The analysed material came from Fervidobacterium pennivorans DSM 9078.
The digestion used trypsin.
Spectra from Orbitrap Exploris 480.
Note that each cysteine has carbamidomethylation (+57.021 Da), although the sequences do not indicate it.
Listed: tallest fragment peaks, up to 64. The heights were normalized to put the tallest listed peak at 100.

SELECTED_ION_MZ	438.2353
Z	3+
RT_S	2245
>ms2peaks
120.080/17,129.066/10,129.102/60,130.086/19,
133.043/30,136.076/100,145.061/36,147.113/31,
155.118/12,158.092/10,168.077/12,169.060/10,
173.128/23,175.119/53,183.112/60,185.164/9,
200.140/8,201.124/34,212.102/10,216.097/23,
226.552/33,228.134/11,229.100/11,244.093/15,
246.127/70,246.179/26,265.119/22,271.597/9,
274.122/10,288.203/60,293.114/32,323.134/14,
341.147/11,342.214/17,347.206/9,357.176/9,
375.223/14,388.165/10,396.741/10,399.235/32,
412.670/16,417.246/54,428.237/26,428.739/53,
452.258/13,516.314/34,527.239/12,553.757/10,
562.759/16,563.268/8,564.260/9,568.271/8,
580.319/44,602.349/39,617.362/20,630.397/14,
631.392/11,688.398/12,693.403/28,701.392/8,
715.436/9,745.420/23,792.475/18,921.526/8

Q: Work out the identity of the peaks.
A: {"y1-H2O": 129.102, "y1-NH3": 130.086, "immonium Y": 136.076, "y1": 147.113, "a2": 201.124, "y5++": 347.206, "y6++": 396.741, "y7-H2O++": 452.258, "y4": 580.319, "y5": 693.403, "y6": 792.475, "y7": 921.526}

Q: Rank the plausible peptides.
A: EVYEVIYNRK (0.99)